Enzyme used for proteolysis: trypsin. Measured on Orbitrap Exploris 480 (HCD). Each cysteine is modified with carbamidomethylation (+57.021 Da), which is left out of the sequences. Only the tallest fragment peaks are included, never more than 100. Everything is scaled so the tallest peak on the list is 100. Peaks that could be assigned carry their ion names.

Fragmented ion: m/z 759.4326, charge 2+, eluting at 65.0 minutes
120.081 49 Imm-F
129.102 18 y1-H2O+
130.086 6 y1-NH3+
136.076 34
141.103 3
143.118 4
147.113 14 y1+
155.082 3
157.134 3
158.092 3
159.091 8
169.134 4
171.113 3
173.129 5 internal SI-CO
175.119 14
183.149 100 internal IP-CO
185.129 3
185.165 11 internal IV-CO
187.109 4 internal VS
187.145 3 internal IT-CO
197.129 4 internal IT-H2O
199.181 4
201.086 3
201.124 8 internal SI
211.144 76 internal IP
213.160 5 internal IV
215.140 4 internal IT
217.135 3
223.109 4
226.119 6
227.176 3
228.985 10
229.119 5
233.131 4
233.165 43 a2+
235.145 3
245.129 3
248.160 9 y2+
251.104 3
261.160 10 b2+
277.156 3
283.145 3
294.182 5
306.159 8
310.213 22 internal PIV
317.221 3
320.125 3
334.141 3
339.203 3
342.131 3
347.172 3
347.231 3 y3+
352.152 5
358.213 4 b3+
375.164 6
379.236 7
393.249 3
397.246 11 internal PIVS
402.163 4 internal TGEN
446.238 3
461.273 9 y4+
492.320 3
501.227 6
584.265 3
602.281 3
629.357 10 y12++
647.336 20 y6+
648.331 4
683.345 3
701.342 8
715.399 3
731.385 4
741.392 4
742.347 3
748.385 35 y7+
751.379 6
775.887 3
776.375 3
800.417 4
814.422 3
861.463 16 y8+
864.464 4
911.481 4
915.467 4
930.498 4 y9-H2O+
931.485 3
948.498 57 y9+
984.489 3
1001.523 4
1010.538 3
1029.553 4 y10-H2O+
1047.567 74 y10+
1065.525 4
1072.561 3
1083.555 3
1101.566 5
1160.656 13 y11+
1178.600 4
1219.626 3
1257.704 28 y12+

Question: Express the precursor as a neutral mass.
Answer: 1516.851 Da, the result of (m/z minus 1.00728) times 2.

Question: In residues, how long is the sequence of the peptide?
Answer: It contains 14 residues.

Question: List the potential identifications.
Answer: {"FIPIVSITGENVTK": "firm"}

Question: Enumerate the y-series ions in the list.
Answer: y1, y2, y3, y4, y6, y7, y8, y9, y10, y11 and y12.

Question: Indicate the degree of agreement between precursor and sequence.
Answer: Calculation gives m/z 759.4323, hence an error of +0.4 ppm.

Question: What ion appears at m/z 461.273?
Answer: The peak at m/z 461.273 belongs to y4+, i.e. the last 4 residues (NVTK), charge 1+.

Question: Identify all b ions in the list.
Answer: b2 and b3.